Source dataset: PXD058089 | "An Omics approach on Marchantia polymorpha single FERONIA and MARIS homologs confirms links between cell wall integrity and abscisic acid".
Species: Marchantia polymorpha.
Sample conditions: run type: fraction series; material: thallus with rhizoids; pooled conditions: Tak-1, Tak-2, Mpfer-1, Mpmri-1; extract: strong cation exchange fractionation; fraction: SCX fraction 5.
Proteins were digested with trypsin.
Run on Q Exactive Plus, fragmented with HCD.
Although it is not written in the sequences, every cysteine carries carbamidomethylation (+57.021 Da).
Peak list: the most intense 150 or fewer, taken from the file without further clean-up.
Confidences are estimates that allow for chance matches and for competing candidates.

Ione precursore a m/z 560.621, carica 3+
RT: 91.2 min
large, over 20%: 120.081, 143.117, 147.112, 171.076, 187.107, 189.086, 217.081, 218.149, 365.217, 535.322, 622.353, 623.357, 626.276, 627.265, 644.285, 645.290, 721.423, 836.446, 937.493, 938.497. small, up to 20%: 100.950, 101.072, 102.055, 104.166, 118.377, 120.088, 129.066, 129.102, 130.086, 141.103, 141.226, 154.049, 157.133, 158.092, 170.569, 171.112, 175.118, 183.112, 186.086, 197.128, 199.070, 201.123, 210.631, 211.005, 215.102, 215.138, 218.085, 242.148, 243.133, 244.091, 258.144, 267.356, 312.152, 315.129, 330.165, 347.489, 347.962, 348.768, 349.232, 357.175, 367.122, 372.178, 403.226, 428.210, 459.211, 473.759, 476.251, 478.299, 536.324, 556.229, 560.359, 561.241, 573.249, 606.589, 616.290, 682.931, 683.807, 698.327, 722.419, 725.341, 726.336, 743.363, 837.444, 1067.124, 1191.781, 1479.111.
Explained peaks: 102.06 is imm E, 120.08 is imm F, 129.10 is y1-H2O, 130.09 is y1-NH3, 143.12 is int. AV-CO, 147.11 is y1, 158.09 is int. NA-CO, 171.11 is int. AV, 183.11 is y3^2, 186.09 is int. NA, 187.11 is int. VS, 189.09 is a2, 199.07 is b2-H2O, 201.12 is y2-NH3, 215.10 is int. DV, 215.14 is int. EL-CO, 217.08 is b2, 218.09 is b2 13C, 218.15 is y2, 243.13 is int. EL, 244.09 is int. EN, 258.14 is int. SGL, 312.15 is b3-H2O, 315.13 is int. ENA, 330.17 is b3, 357.18 is int. LEN, 365.22 is y3, 372.18 is int. ELE, 428.21 is int. LENA, 459.21 is b4, 478.30 is y4, 535.32 is y5, 536.32 is y5 13C, 573.25 is b5, 616.29 is a6, 622.35 is y6, 623.36 is y6 13C, 626.28 is b6-H2O, 627.27 is b6-NH3, 644.29 is b6, 645.29 is b6 13C, 721.42 is y7, 725.34 is b7-H2O, 836.45 is y8, 837.44 is y8 13C, 937.49 is y9, 938.50 is y9 13C
Likeliest peptide: SELENAVTDVSGLFAK
ID confidence: 0.99
PTMs: none; Chemical formula: C73H118N18O27; Theoretical neutral mass: 1678.8414 Da; Backbone bonds with an ion: 14 of 15; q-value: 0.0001; From protein: Kinesin motor domain-containing protein (AXG93_4413s1040, A0A176W369); Species: Marchantia polymorpha; Precursor neutral mass: 1678.841 Da